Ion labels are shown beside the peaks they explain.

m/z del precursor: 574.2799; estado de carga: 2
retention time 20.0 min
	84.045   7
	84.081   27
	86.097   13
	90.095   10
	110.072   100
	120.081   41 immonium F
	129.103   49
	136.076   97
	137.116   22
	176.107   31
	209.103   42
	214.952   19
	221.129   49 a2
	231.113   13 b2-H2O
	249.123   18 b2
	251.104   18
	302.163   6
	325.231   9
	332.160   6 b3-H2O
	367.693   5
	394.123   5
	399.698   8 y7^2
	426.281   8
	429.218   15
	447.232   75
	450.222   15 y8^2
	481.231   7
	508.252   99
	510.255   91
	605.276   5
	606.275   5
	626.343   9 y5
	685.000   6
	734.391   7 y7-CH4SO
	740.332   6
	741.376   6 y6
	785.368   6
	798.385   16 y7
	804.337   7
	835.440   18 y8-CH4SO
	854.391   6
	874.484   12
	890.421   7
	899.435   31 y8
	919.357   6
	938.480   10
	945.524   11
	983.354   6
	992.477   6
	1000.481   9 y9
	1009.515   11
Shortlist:
1. FTTGDAM(+15.99)SK(+8.01)R(+10.01) (probable, 85%)
Modified residues: oxidation on M7, a heavy SILAC label on K9 and a heavy SILAC label on R10
Formula: C34[13C]12H76N8[15N]6O17S
Monoisotopic mass: 1146.5458 Da
Protein match: Coactosin-like protein (Cotl1, Q9CQI6)

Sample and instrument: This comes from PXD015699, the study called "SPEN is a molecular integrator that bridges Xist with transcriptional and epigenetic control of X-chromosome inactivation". The sample is from Mus musculus. Sample conditions: material: nuclear extract; extract: GFP-trap immunoprecipitate. Digested with trypsin. Spectra were acquired by HCD fragmentation; the instrument was Q Exactive HF-X.